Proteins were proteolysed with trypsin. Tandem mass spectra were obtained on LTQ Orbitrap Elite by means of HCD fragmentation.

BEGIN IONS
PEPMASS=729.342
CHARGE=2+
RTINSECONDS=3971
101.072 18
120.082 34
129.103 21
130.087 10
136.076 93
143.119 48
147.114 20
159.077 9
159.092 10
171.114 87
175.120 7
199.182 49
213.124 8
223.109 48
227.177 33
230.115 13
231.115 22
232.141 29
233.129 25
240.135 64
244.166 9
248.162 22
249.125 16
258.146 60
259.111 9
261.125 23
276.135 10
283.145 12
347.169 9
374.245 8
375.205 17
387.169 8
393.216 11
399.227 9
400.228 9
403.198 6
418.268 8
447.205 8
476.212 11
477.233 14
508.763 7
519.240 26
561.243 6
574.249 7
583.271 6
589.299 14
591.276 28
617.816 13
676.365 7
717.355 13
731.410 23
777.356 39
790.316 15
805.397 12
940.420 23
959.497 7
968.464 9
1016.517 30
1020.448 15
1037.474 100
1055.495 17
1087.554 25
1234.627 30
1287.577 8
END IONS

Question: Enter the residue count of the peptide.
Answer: It contains 12 residues.

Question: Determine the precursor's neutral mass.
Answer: 1456.669 Da = 2 × (m/z − 1.00728).

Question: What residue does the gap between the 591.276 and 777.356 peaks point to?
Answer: Spacing 186.080 -> tryptophan (W), residue mass 186.079.

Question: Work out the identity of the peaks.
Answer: 147.114: y1, 248.162: y2, 477.233: y4, 591.276: y5, 777.356: y6, 940.420: y7, 1037.474: y8, 519.240: y8++, 1287.577: y10, 171.114: b2, 258.146: b3, 129.103: y1-H2O, 130.087: y1-NH3, 574.249: y5-NH3, 1020.448: y8-NH3, 240.135: b3-H2O, 403.198: b4-H2O, 143.119: a2, 159.077: internal AS, 233.129: internal YP-CO, 261.125: internal YP, 447.205: internal PYW, 790.316: internal PYWNND, 136.076: imm Y, 159.092: imm W

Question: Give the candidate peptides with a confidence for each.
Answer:
#1 VASYPYWNNDTK [0.99]
Probable co-eluting peptide: EFQSYEEETGLK, charge 2, m/z 730.34; its peaks: 418.268: y4, 805.397: y7, 968.464: y8, 1055.495: y9